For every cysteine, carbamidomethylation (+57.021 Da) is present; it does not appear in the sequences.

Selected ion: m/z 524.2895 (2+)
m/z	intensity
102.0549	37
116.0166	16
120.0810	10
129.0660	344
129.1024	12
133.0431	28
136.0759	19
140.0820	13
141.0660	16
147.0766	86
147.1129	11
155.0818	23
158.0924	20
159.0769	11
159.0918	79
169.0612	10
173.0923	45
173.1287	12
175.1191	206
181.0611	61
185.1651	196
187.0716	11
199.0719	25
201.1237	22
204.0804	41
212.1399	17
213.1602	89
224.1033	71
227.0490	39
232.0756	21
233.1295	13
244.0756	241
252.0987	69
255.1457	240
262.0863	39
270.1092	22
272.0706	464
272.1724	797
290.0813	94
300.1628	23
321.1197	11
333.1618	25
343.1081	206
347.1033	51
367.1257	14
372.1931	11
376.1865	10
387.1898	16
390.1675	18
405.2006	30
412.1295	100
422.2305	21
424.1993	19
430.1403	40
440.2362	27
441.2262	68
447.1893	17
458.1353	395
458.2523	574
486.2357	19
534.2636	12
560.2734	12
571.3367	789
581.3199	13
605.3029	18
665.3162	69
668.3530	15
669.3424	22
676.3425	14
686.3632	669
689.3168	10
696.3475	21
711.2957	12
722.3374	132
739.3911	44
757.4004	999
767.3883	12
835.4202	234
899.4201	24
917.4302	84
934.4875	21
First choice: LVLGPYEEK (confidence 90%)
Modifications: none | Formula: C49H78N10O15 | Theoretical neutral mass: 1046.5648 Da | Mass error: -0.3 ppm | Share of listed intensity explained: 10% | Protein: Centromere protein C (Cenpc, P49452) | Location: 835-843 | Protein's organism: Mus musculus | Observed mass: 1046.564 Da | Residues whose order the peaks leave open: P5-Y6
Peak annotations:
* 147.1129 = y1 +K
* 405.2006 = y3 +EE
* 665.3162 = y5 +PY
* 333.1618 = y5++
* 722.3374 = y6 +G
* 835.4202 = y7 +L
* 934.4875 = y8 +V
* 213.1602 = b2 +LV
* 129.1024 = y1-H2O
* 387.1898 = y3-H2O
* 185.1651 = a2
* 102.0549 = immonium E
* 136.0759 = immonium Y

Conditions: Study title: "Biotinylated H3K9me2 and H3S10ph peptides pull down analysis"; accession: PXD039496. The sample analysed here came from Mus musculus. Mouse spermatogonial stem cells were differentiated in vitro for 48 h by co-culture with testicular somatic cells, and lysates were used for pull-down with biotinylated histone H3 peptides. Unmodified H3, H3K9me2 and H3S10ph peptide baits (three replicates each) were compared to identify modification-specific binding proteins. Proteolysis was carried out with trypsin. Instrument for these spectra: Orbitrap Fusion Lumos. The peak lists were processed by MaxQuant, which moves fragments of known charge to their 1+ m/z.